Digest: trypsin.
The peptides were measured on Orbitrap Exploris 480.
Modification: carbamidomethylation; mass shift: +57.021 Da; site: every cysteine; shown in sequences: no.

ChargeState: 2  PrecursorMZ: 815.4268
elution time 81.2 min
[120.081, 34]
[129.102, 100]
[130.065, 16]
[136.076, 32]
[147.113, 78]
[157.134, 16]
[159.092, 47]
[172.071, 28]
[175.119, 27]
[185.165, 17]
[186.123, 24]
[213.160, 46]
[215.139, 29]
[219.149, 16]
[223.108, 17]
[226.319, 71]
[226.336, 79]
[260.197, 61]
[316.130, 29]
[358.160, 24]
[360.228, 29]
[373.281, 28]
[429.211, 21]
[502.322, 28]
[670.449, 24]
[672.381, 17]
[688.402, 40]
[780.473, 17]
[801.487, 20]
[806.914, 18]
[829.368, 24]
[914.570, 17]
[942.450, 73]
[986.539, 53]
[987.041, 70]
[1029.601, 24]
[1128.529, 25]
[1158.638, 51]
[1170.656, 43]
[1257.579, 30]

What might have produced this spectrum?
NGDGKEDLIWEILK, 0.99

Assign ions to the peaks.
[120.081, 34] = unassigned
[129.102, 100] = y1-H2O
[130.065, 16] = unassigned
[136.076, 32] = unassigned
[147.113, 78] = y1
[157.134, 16] = unassigned
[159.092, 47] = Imm-W
[172.071, 28] = b2
[175.119, 27] = unassigned
[185.165, 17] = unassigned
[186.123, 24] = GK internal
[213.160, 46] = unassigned
[215.139, 29] = unassigned
[219.149, 16] = unassigned
[223.108, 17] = unassigned
[226.319, 71] = unassigned
[226.336, 79] = unassigned
[260.197, 61] = y2
[316.130, 29] = WE internal
[358.160, 24] = EDL internal
[360.228, 29] = unassigned
[373.281, 28] = y3
[429.211, 21] = IWE internal
[502.322, 28] = y4
[670.449, 24] = unassigned
[672.381, 17] = y11 2+
[688.402, 40] = y5
[780.473, 17] = unassigned
[801.487, 20] = y6
[806.914, 18] = parent-NH3 2+
[829.368, 24] = b8
[914.570, 17] = y7
[942.450, 73] = b9
[986.539, 53] = unassigned
[987.041, 70] = unassigned
[1029.601, 24] = y8
[1128.529, 25] = b10
[1158.638, 51] = y9
[1170.656, 43] = unassigned
[1257.579, 30] = b11

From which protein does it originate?
Serotransferrin (Tf, P12346), residues 274 to 287 (other genes whose proteins hold it: 1).